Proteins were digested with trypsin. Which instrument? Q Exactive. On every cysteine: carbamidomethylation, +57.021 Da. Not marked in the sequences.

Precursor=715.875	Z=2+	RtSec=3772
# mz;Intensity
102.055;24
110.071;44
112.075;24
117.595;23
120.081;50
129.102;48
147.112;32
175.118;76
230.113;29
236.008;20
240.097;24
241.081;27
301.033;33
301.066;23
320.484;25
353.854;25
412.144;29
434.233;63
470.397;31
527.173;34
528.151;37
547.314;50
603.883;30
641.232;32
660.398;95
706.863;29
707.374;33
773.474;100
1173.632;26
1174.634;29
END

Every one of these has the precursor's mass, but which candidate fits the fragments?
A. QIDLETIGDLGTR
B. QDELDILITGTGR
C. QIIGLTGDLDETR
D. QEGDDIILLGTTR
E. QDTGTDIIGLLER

(D)

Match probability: 99%
Ion assignments: y7 (773.474), y6 (660.398), y1 (175.118), y4 (434.233), y5 (547.314), b5-NH3 (528.151), b5-H2O (527.173), precursor-NH3++ (707.374), b6-NH3 (641.232), b4-H2O (412.144), a2 (230.113), y11 M+1 (1174.634), precursor-H2O++ (706.863), b2-NH3 (241.081), y11 (1173.632), imm E (102.055), b2-H2O (240.097)